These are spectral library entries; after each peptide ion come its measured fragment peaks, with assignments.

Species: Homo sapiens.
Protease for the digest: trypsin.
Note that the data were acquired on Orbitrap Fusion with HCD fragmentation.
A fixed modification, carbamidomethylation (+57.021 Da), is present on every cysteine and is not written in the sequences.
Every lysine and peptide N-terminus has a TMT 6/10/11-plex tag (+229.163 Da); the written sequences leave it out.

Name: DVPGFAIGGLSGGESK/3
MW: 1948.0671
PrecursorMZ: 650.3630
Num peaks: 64
120.080 37 imm. F
136.075 5
143.118 5 int. IG-CO
145.060 4 int. SG
157.133 3
159.077 2 int. GE-CO
171.095 2
171.112 7 int. IG
173.127 3 int. LS-CO
175.118 2
183.111 3 int. LS-H2O
187.070 4 int. GE
201.122 4 int. LS
202.082 4 int. SGG
226.278 8
228.133 12 int. IGG
230.169 28 cleaved tag
242.150 2 int. AIG
248.180 6
258.146 3 int. GLS
297.154 4
302.148 2 int. PGF
315.165 4 int. GGLS
316.182 2 y4-H2O(2+)
331.125 2 int. SGGE
345.195 20 b1
345.244 2
359.208 3
373.207 10
376.275 21 y1
408.726 13
416.271 10 a2
444.264 38 b2
463.307 45 y2
465.265 5
493.780 3
541.319 2 b3
574.337 3 y3-H2O
592.351 12 y3
597.333 2
598.338 41 b4
600.337 2
622.324 2
706.391 47 y5
717.410 14 a5
744.407 2 y14-H2O(2+)
745.406 56 b5
747.402 3
775.415 4 y6-H2O
788.451 11 a6
793.422 46 y6
795.418 2
815.447 4
816.444 100 b6
901.525 2
906.498 3 y7
929.527 9 b7
963.530 4 y8
964.517 2
969.503 2
986.550 6 b8
1002.537 3 y9-H2O
1020.543 12 y9
1043.570 22 b9
ID confidence: confident

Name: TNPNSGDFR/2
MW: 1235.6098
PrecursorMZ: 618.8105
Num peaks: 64
120.080 16 imm. F
136.075 11
158.092 20 y1-NH3
167.093 8
173.149 7
175.118 59 y1
175.156 6
176.159 7
186.086 13
186.153 5
188.160 9
190.097 6
212.102 6
226.270 15
230.169 87 cleaved tag
248.180 7
269.124 14
273.212 5
286.151 6
287.130 12
303.223 7 a1
305.158 12 y2-NH3
322.186 100 y2
331.216 23 b1
355.679 5
358.191 6
359.212 15
372.196 10
374.215 7
376.276 16
417.264 8 a2
445.258 24 b2
457.249 25
459.272 5
471.181 5 int. PNSGD
487.268 9
505.226 31
546.784 21
555.307 8
577.332 8
586.315 88
590.325 6
600.356 9
656.351 5 b4
685.351 5
687.390 9
715.381 33
737.371 11
792.358 13 y7
798.413 6
813.417 7
836.448 9
843.454 5
869.451 7
915.431 30 b7
926.465 9
935.438 5
1007.467 6
1013.489 8
1014.504 21
1018.522 5
1062.478 6
1078.523 14
1079.494 25
ID confidence: confident

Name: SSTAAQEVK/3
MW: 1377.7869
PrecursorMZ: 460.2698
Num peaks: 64
143.082 2 int. AA
158.093 5
173.150 2
175.119 10
183.076 3
183.113 7
195.077 3
200.103 10 int. AQ
201.122 3
226.255 6
226.286 5
230.112 3 int. QE-CO
230.170 27 cleaved tag
235.135 4
240.099 4 int. QE-H2O
241.082 10
258.109 5 int. QE
279.658 5
288.666 2
317.201 3 b1
324.181 3
333.185 9
348.716 2
351.732 3
352.235 3
357.722 8 y4-H2O(2+)
359.250 2 y1-NH3
361.209 3
375.276 3
376.276 90 y1
386.215 3
404.230 10 b2
416.255 3
475.344 56 y2
477.285 10 a3
487.271 20 b3-H2O
504.294 4
505.281 48 b3
532.292 6
537.816 2
546.317 2
548.324 20 a4
558.307 8 b4-H2O
575.316 4
576.318 100 b4
586.371 8 y3-H2O
589.323 10
603.373 2
604.387 34 y3
610.342 5
619.357 7 a5
647.355 36 b5
664.384 3
675.353 2
676.352 3
697.405 3
714.431 2 y4-H2O
715.418 15 y4-NH3
732.441 5 y4
747.416 4 a6
764.379 6
766.381 3
775.414 11 b6
904.452 4 b7
ID confidence: confident

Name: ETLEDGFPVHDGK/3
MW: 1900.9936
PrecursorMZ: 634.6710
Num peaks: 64
120.080 100 imm. F
166.061 3
169.133 20 int. PV-CO
173.149 4
177.102 3
181.108 5
186.573 3
197.128 4 int. PV
226.262 17
226.291 4
227.066 4 int. ED-H2O
230.169 48 cleaved tag
237.134 5 int. VH
245.078 5 int. ED
248.180 3
253.092 21 int. HD
265.129 4
328.120 3
331.219 4 a1
334.189 10 y4-H2O(2+)
343.194 93 y4(2+)
343.248 5
351.696 4
359.210 14 b1
376.273 11 y1
380.155 3
392.728 7 y5(2+)
397.722 10
432.255 4
433.296 84 y2
441.255 13 y6(2+)
442.249 4 b2-H2O
460.260 25 b2
471.312 5
529.323 3
545.348 6 a3
547.315 3
548.322 94 y3
573.343 26 b3
606.365 3
667.370 3 y4-H2O
674.386 4 a4
684.371 4 b4-H2O
685.381 65 y4
702.385 26 b4
719.414 4
784.451 18 y5
799.400 4 b5-H2O
817.411 45 b5
830.436 5
856.426 4 b6-H2O
874.434 94 b6
881.506 22 y6
927.496 5
975.493 3
993.508 49 a7
1003.495 4 b7-H2O
1021.501 62 b7
1111.616 6
1114.617 6
1115.635 3
1118.560 8 b8
1119.547 4
1217.618 9 b9
ID confidence: confident

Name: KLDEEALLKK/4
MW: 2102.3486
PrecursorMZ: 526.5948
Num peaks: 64
120.081 5
156.123 8
173.151 7
175.156 5
188.159 7
226.250 7
226.277 33
226.293 6
226.300 7
230.170 73 cleaved tag
280.221 8
294.216 9 b1(2+)
336.762 14
345.749 5
349.245 4
367.272 8 y2(2+)
376.276 29 y1
407.770 5
408.272 65 b3(2+)
423.813 5 y3(2+)
430.305 5
459.304 6
472.794 9 b4(2+)
480.356 9 y4(2+)
489.359 8
492.264 20
512.336 6
515.874 12 y5(2+)
523.323 9
537.317 18 b5(2+)
558.838 5
560.397 20
563.297 8
567.700 6
572.829 23 b6(2+)
578.414 4
580.398 13 y6(2+)
583.038 10
625.404 7
625.736 9
629.377 18 b7(2+)
643.743 14
644.413 11
644.736 6
644.916 19 y7(2+)
649.081 35
649.415 100
658.409 9
659.750 5
660.417 9
675.423 9
676.393 10
694.400 5
758.973 6 y9(2+)
759.478 7 y9(2+) M+1
785.985 6
822.492 7
859.552 5
893.534 15
894.059 11
894.535 47
895.060 41
895.542 57
897.554 34
ID confidence: confident

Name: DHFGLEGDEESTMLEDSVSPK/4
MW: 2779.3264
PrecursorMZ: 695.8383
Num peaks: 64
120.080 8 imm. F
157.097 6
159.112 5 int. SV-CO
171.075 5
187.107 6 int. SV
199.071 4
215.138 6 int. LE-CO
217.136 7 int. ML-CO
226.260 7
227.066 8 int. DE-H2O
230.169 23 cleaved tag
237.167 30 y2(2+)
243.133 8 int. LE
245.076 5 int. DE
245.131 4 int. ML
280.683 7 y3(2+)
296.087 5
314.098 5
343.675 13 b4(2+)
345.194 5 b1
358.159 4 int. LED
376.275 53 y1
386.215 6
400.217 6 b5(2+)
431.142 4 int. EGDE
464.739 16 b6(2+)
473.327 100 y2
482.254 19 b2
493.251 6 b7(2+)
542.353 5 y3-H2O
550.762 40 b8(2+)
560.359 74 y3
601.289 6
615.284 39 b9(2+)
629.322 9 b3
640.383 14
644.380 11
659.427 12 y4
664.066 4
665.804 5
670.794 7 b10-H2O(2+)
671.303 5
679.804 45 b10(2+)
686.343 9 b4
705.315 5
714.316 43 b11-H2O(2+)
723.317 16 b11(2+)
742.828 6
746.460 7 y5
747.328 4
750.842 4
755.834 45
764.839 48 b12-H2O(2+)
771.428 5 a5
773.847 10 b12(2+)
799.432 14 b5
830.859 4
861.488 8 y6
928.469 14 b6
985.491 4 b7
990.526 4 y7
1100.517 12 b8
1229.554 6 b9
1358.590 5 b10
ID confidence: confident